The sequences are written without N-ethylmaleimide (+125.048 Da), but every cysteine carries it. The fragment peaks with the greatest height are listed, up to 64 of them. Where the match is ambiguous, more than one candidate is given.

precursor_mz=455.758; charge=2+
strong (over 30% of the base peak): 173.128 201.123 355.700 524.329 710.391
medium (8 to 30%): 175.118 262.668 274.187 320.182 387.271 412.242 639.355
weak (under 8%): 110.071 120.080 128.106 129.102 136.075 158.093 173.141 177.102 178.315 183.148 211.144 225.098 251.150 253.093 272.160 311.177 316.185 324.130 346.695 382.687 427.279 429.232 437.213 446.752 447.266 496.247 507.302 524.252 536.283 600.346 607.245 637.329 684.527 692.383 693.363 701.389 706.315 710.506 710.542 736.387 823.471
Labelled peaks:
y1: 175.118
y2: 274.187
y3: 387.271
y4: 524.329
y4^2: 262.668
y5: 639.355
y5^2: 320.182
y6: 710.391
y6^2: 355.700
y7: 823.471
y7^2: 412.242
b2: 201.123
b3: 272.160
b6: 637.329
y1-NH3: 158.093
y4-NH3: 507.302
y5-H2O^2: 311.177
y6-H2O: 692.383
y6-NH3: 693.363
y6-H2O^2: 346.695
a2: 173.128
prec-H2O^2: 446.752
internal DH-CO: 225.098
internal HL: 251.150
internal DH: 253.093
internal ADH: 324.130
internal LADH: 437.213
imm(H): 110.071
Likeliest peptide: SLADHLVR
How sure: firm, 99%
Elemental formula: C39H67N13O12
Theoretical neutral mass: 909.5032 Da
Order taken from the database: none

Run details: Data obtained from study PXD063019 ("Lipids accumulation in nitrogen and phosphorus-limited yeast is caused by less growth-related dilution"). Species in the dataset: Yarrowia lipolytica and Rhodotorula toruloides. Conditions of this sample: strain: IFO0880; material: cells; method: label-free data-dependent acquisition, Orbitrap Fusion Lumos. The proteins were cleaved with trypsin. Fragmented using HCD.